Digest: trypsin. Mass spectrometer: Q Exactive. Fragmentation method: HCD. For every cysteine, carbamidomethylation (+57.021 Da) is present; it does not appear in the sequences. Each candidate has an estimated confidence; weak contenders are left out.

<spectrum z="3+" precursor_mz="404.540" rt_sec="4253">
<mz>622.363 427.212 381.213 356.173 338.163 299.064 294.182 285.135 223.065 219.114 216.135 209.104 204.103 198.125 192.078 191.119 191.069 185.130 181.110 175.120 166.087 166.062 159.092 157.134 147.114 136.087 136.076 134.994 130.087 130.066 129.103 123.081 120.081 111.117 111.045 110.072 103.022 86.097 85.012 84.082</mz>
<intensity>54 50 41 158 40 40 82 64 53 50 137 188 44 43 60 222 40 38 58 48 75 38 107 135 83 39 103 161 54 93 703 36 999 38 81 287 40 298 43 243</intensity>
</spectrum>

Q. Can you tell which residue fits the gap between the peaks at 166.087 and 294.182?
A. The interval measures 128.095 and matches lysine (K), residue mass 128.095.

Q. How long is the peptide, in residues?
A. Peptide length = 10 residues.

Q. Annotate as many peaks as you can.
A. y1 at 166.087, y2 at 294.182, y3 at 381.213, b2 at 219.114, b4 at 427.212, a2 at 191.119, FAH internal at 356.173, Imm-K-NH3 at 84.082, Imm-H at 110.072, Imm-F at 120.081, Imm-W at 159.092

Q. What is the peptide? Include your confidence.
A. AFAHFAWSKF (secure, 98%)

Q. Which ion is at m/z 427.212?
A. It is b4 at m/z 427.212: the first 4 residues (AFAH), charge 1+.

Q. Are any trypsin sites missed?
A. 1 found, after K9.